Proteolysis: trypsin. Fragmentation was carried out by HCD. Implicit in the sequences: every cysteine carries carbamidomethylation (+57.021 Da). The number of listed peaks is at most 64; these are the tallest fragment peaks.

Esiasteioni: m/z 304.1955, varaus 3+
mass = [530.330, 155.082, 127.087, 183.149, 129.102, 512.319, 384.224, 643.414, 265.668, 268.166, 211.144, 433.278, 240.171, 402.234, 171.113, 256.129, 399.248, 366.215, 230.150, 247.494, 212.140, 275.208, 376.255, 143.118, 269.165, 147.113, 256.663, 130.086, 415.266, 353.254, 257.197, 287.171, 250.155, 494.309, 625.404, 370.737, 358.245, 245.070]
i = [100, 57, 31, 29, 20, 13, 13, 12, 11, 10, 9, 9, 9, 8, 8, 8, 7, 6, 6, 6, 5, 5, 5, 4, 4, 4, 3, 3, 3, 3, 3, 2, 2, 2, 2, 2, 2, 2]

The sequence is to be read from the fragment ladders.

Neutral mass 909.565 Da (precursor m/z 304.1955, 3+).

From the C-terminus, the y series, with water plus one proton (19.018) as its origin:
y1 147.113: +128.095 = K
y2 275.208: +128.095 = K
y3 376.255: +101.047 = T
y4 433.278: +57.023 = G
y5 530.330: +97.052 = P
y6 643.414: +113.084 = L/I
MH+ - last y ion: 267.16 = a gap, left open

Starting from a proton (1.007), the b series reads from the N-terminus:
b2 171.113: +170.106 = a gap that fits A + V, or G + L/I (order open)
b3 268.166: +97.053 = P

Result: <gap 170.106>PLPGTKK, incomplete where a mass is shown. L stands for leucine or isoleucine, which have the same mass.

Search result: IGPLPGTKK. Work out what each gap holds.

IG accounts for the 170.106 gap (calc. 170.106).
Calculated mass 909.565 Da; observed 909.565 Da.

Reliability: 99%
Peak identities:
530.33 y(5)
155.08 internal-GP
127.09 internal-GP-28
183.15 internal-PL-28
129.10 y(1)-18
512.32 y(5)-18
384.22 internal-PGTK
643.41 y(6)
265.67 y(5)(2+)
268.17 b(3)
211.14 internal-PL
433.28 y(4)
240.17 a(3)
171.11 b(2)
256.13 internal-PGT
399.25 y(8)(2+)
230.15 internal-TK
247.49 y(7)(3+)
212.14 internal-TK-18
275.21 y(2)
376.26 y(3)
143.12 a(2)
147.11 y(1)
256.66 y(5)-18(2+)
130.09 y(1)-17
415.27 y(4)-18
257.20 y(2)-18
287.17 internal-GTK
250.16 b(3)-18
625.40 y(6)-18
370.74 y(7)(2+)
358.25 y(3)-18